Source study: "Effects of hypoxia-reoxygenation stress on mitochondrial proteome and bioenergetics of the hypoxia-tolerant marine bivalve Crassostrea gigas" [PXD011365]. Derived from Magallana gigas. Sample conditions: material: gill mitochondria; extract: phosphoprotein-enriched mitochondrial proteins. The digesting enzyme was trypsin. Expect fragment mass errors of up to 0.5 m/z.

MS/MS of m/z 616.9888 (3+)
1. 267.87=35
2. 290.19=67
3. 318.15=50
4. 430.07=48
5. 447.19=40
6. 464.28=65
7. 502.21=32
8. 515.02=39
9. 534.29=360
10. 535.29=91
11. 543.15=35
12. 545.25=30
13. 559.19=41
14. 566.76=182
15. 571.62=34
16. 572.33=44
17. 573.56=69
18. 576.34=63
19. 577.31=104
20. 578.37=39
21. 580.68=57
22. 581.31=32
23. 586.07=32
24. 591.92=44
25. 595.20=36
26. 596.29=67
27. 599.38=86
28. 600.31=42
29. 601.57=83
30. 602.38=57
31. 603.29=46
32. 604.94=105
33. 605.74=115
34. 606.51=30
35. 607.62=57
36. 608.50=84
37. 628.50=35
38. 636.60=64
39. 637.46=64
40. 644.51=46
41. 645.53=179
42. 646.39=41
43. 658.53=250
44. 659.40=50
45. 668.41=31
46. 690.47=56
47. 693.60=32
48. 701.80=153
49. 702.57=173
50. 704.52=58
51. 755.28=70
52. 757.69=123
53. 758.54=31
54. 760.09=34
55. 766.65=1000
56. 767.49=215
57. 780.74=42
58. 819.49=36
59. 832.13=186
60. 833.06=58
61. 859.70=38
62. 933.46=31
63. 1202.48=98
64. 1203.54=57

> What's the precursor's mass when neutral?
Mass (neutral) 1847.945 Da, computed as (m/z − 1.00728) × 3.

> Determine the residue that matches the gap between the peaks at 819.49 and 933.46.
Measured gap 113.97 versus residue mass 114.04: a match to asparagine (N).

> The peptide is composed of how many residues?
Residue count: 15.

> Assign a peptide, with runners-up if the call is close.
WMEIEKVNELISVMK
P(correct): 0.99

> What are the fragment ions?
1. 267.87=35 none
2. 290.19=67 a_2
3. 318.15=50 b_2
4. 430.07=48 none
5. 447.19=40 none
6. 464.28=65 y_4
7. 502.21=32 none
8. 515.02=39 none
9. 534.29=360 none
10. 535.29=91 none
11. 543.15=35 none
12. 545.25=30 none
13. 559.19=41 none
14. 566.76=182 none
15. 571.62=34 none
16. 572.33=44 none
17. 573.56=69 none
18. 576.34=63 none
19. 577.31=104 y_5
20. 578.37=39 y_5 M+1
21. 580.68=57 none
22. 581.31=32 none
23. 586.07=32 none
24. 591.92=44 none
25. 595.20=36 none
26. 596.29=67 none
27. 599.38=86 none
28. 600.31=42 none
29. 601.57=83 none
30. 602.38=57 none
31. 603.29=46 none
32. 604.94=105 none
33. 605.74=115 none
34. 606.51=30 none
35. 607.62=57 none
36. 608.50=84 none
37. 628.50=35 none
38. 636.60=64 none
39. 637.46=64 none
40. 644.51=46 none
41. 645.53=179 y_11²⁺
42. 646.39=41 none
43. 658.53=250 none
44. 659.40=50 none
45. 668.41=31 none
46. 690.47=56 y_6
47. 693.60=32 none
48. 701.80=153 y_12²⁺
49. 702.57=173 none
50. 704.52=58 none
51. 755.28=70 none
52. 757.69=123 y_13-H2O²⁺
53. 758.54=31 none
54. 760.09=34 none
55. 766.65=1000 y_13²⁺
56. 767.49=215 none
57. 780.74=42 none
58. 819.49=36 y_7
59. 832.13=186 y_14²⁺
60. 833.06=58 none
61. 859.70=38 none
62. 933.46=31 y_8
63. 1202.48=98 none
64. 1203.54=57 none

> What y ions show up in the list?
y4, y5, y6, y7, y8, y11, y12, y13 and y14.

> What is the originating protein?
RAP domain-containing protein (A0A8W8NFA8), residues 221 to 235.